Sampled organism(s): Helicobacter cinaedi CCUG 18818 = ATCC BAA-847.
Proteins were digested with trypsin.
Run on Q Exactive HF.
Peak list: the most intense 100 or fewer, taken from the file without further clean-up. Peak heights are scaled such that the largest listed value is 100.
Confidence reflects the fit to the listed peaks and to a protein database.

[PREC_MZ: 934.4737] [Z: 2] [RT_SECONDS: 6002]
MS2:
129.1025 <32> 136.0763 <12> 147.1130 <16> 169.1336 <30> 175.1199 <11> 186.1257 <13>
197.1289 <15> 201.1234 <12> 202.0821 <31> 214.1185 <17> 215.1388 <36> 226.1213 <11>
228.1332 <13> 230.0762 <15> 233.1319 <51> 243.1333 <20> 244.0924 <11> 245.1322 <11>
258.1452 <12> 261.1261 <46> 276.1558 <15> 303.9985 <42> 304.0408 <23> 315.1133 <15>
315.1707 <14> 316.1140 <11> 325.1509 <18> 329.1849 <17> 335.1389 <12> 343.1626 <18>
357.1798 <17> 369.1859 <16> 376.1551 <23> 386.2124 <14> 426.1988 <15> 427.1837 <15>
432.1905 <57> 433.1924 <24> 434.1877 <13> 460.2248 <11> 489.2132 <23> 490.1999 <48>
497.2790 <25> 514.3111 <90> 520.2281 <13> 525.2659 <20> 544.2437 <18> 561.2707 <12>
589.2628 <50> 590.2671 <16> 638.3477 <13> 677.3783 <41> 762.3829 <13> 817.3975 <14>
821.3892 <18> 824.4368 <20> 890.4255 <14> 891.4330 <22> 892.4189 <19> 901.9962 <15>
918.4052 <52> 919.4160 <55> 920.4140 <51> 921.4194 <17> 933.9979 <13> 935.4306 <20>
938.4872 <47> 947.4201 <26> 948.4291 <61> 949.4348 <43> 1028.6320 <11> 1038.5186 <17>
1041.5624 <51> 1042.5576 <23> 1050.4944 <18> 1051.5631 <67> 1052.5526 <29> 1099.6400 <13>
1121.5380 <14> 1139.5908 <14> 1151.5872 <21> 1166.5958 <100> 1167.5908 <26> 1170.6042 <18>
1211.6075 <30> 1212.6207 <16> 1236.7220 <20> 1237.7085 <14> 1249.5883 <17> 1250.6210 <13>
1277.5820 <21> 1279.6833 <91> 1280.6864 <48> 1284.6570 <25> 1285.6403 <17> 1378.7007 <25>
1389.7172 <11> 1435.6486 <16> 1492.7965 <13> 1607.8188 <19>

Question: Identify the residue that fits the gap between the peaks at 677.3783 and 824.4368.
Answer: gap=147.0585; residue=phenylalanine (F); residue mass=147.0684

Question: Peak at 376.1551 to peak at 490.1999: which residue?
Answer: Observed difference: 114.0448. Matching residue: asparagine (N). Residue mass: 114.0429.

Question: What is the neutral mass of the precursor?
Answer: Mass (neutral) 1866.933 Da, computed as (m/z − 1.00728) × 2.

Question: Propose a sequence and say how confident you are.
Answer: M[Oxidation]LDNVIDLNFYPNRK
Estimated probability: 0.99
Other contenders: none

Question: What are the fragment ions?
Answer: 129.1025 y1-H2O+ | 136.0763 Imm-Y | 147.1130 y1+ | 197.1289 b2-CH4SO+ | 233.1319 a2+ | 261.1261 b2+ | 343.1626 int LDN | 376.1551 b3+ | 426.1988 b4-CH4SO+ | 490.1999 b4+ | 497.2790 y4-NH3+ | 514.3111 y4+ | 525.2659 b5-CH4SO+ | 561.2707 a5+ | 589.2628 b5+ | 590.2671 b5+ iso1 | 638.3477 b6-CH4SO+ | 677.3783 y5+ | 824.4368 y6+ | 938.4872 y7+ | 1051.5631 y8+ | 1166.5958 y9+ | 1167.5908 y9+ iso1 | 1279.6833 y10+ | 1280.6864 y10+ iso1 | 1492.7965 y12+ | 1607.8188 y13+